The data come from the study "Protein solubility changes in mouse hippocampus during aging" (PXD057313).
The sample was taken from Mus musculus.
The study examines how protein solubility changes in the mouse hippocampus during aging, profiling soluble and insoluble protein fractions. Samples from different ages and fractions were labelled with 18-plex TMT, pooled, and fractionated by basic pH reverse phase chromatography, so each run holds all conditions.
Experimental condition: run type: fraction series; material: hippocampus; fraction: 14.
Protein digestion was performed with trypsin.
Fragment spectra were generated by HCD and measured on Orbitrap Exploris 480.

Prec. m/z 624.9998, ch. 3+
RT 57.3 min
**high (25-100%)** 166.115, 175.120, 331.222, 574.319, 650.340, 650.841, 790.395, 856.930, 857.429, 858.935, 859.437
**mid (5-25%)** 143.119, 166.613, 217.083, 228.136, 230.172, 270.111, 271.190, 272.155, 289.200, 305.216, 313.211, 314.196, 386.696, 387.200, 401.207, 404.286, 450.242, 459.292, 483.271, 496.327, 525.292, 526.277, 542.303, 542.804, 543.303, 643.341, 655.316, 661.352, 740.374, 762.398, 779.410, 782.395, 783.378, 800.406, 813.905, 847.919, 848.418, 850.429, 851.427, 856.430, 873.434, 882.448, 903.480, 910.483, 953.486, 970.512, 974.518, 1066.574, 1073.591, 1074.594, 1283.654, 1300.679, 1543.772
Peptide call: (tmtpro)-PGDSELAVQEPDRR
Confidence: confident
Next best: n/a
Formula: C72[13C]7H130N22[15N]2O28
Monoisotopic mass: 1871.9662 Da
Mass error: +6.1 ppm
Matched intensity: 69%
Bond coverage: 10 of 13
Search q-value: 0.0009
Species: Mus musculus
Measured neutral mass: 1871.978 Da
Order not fixed by the main ion series: P1-G2, Q9-E10, P11-D12
Peaks accounted for: 166.115 y2²⁺ | 175.120 y1 | 790.395 b5 | 331.222 y2 | 650.841 y11²⁺ 13C | 650.340 y11²⁺ | 574.319 b3 | 974.518 b7 | 272.155 y4²⁺ | 903.480 b6 | 543.303 y4 | 526.277 y4-NH3 | 525.292 y4-H2O | 783.378 y6-NH3 | 661.352 b4 | 314.196 y2-NH3 | 953.486 y8-NH3 | 882.448 y7-NH3 | 643.341 b4-H2O | 313.211 y2-H2O | 762.398 a5 | 655.316 y5-NH3 | 305.216 intact tag | 1066.574 y9-NH3 | 217.083 int. SE | 1074.594 b8 13C | 800.406 y6 | 228.136 int. VQ | 542.303 y9²⁺ | 401.207 int. SELA | 1073.591 b8 | 450.242 y7²⁺ | 459.292 b2 | 782.395 y6-H2O | 970.512 y8